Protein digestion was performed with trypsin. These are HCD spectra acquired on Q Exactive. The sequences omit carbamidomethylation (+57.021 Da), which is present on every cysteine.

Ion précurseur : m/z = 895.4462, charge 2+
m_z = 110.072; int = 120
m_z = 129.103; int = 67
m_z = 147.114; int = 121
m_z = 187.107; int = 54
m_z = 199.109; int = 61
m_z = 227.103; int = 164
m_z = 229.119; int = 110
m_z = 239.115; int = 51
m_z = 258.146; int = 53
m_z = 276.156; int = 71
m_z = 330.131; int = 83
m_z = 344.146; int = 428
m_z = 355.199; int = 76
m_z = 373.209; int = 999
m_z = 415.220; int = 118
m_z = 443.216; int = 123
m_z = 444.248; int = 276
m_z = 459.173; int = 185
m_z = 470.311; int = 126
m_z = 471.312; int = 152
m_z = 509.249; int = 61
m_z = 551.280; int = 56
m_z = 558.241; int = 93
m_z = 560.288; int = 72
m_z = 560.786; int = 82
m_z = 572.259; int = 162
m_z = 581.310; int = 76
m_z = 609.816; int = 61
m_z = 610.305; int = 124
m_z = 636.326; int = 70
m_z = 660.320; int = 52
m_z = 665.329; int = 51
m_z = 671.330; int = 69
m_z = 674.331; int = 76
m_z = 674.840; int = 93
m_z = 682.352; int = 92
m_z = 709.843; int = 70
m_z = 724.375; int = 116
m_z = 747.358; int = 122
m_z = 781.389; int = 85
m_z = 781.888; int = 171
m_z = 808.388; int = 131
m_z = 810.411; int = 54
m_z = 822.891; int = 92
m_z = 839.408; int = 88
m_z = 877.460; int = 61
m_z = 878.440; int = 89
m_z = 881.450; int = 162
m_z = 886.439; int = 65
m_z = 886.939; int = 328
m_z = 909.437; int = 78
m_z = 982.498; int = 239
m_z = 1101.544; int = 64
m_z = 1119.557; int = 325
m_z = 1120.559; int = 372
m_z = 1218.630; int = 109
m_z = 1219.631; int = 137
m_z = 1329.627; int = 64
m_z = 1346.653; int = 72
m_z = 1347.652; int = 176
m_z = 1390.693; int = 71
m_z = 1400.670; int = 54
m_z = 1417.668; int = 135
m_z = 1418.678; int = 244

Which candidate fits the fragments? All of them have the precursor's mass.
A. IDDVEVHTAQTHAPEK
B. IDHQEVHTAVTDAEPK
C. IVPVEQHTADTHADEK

Candidate A. In terms of matched b and y ions, the counts are 25 for A, 8 for B and 2 for C.

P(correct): 99%
Assigned peaks: H immonium 110.072; y1-H2O 129.103; y1 147.114; internal PE-CO 199.109; internal PE 227.103; b2 229.119; internal HT 239.115; y2-H2O 258.146; y2 276.156; internal DDV 330.131; b3 344.146; y3-H2O 355.199; y3 373.209; a4 415.220; b4 443.216; y4 444.248; internal DDVE 459.173; y10-H2O++ 551.280; y10++ 560.288; y10++ 13C 560.786; b5 572.259; y5 581.310; y11++ 609.816; y6-NH3 665.329; b6 671.330; y12++ 674.331; y6 682.352; y14++ 781.389; b7 808.388; y7 810.411; y8 881.450; precursor-H2O++ 886.439; precursor-NH3++ 886.939; b8 909.437; y9 982.498; y10-H2O 1101.544; y10 1119.557; y10 13C 1120.559; y11 1218.630; y11 13C 1219.631; b12-NH3 1329.627; b12 1346.653; y12 1347.652; b13-NH3 1400.670; b13 1417.668